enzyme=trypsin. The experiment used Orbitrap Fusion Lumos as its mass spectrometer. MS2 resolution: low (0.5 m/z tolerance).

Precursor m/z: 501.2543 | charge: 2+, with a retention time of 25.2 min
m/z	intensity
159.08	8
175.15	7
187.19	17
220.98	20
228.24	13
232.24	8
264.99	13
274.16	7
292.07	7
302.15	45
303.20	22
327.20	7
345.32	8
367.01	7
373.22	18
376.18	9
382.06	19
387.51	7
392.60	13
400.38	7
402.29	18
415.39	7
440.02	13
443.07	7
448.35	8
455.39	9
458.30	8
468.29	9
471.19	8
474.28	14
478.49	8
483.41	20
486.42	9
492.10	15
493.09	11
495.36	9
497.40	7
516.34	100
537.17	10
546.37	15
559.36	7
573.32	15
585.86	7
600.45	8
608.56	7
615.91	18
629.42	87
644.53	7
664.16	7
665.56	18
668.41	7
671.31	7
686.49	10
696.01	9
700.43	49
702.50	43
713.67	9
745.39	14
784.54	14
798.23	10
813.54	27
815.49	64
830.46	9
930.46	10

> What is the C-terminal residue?
It is arginine (R).

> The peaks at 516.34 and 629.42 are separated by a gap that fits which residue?
It works out to 113.08, which fits leucine or isoleucine (L/I) (residue mass 113.08).

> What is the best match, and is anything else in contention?
ADDALNVAGR
ID confidence: confident

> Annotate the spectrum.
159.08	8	a2
175.15	7	y1
187.19	17	b2
220.98	20	n/a
228.24	13	n/a
232.24	8	y2
264.99	13	n/a
274.16	7	a3
292.07	7	n/a
302.15	45	b3
303.20	22	y3
327.20	7	n/a
345.32	8	a4
367.01	7	n/a
373.22	18	b4
376.18	9	n/a
382.06	19	n/a
387.51	7	n/a
392.60	13	n/a
400.38	7	n/a
402.29	18	y4
415.39	7	n/a
440.02	13	n/a
443.07	7	n/a
448.35	8	n/a
455.39	9	n/a
458.30	8	a5
468.29	9	b5-H2O
471.19	8	n/a
474.28	14	n/a
478.49	8	n/a
483.41	20	n/a
486.42	9	n/a
492.10	15	n/a
493.09	11	n/a
495.36	9	n/a
497.40	7	n/a
516.34	100	y5
537.17	10	n/a
546.37	15	n/a
559.36	7	n/a
573.32	15	n/a
585.86	7	n/a
600.45	8	b6
608.56	7	n/a
615.91	18	n/a
629.42	87	y6
644.53	7	n/a
664.16	7	n/a
665.56	18	n/a
668.41	7	n/a
671.31	7	a7
686.49	10	n/a
696.01	9	n/a
700.43	49	y7
702.50	43	n/a
713.67	9	n/a
745.39	14	n/a
784.54	14	n/a
798.23	10	n/a
813.54	27	n/a
815.49	64	y8
830.46	9	n/a
930.46	10	y9

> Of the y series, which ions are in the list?
y1, y2, y3, y4, y5, y6, y7, y8 and y9.